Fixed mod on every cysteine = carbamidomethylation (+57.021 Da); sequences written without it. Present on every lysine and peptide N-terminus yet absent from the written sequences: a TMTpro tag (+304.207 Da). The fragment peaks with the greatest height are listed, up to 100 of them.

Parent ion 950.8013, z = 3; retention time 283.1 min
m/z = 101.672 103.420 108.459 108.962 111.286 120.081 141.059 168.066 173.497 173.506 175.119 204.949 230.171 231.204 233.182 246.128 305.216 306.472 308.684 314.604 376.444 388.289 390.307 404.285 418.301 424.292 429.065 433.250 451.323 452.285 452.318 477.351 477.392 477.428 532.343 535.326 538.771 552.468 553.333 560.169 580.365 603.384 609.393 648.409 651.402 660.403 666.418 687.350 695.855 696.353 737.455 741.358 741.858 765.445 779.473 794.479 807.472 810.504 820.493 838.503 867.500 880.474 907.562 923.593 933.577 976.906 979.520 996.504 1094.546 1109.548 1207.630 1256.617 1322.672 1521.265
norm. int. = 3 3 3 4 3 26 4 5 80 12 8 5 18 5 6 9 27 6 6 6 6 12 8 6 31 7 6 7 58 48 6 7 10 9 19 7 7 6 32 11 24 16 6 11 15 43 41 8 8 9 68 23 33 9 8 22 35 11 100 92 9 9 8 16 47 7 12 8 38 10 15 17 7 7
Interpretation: INAGFGDDLNCIFNDDNAEK (near certain, 99%)
Modified residues: only the fixed ones; Elemental formula: C110[13C]14H190N28[15N]4O42S; Theoretical neutral mass: 2849.3787 Da; Error: +1.2 ppm; Matched intensity: 31%; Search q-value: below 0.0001; Organism: Mus musculus; Measured neutral mass: 2849.382 Da; Residues the ladder does not order: G6-D7, N10-I12, N14-D15
Peak assignments:
120.081 immonium F
305.216 tag ion
390.307 a1
418.301 b1
451.323 y1
532.343 b2
580.365 y2
603.384 b3
651.402 y3
660.403 b4
765.445 y4
779.473 a5
807.472 b5
880.474 y5
979.520 b7
1094.546 b8
1109.548 y7
1207.630 b9
1256.617 y8

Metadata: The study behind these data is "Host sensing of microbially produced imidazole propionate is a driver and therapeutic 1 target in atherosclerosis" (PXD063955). The sample is from Mus musculus. The digestion used trypsin. Precursors were fragmented using HCD; instrument: Orbitrap Fusion.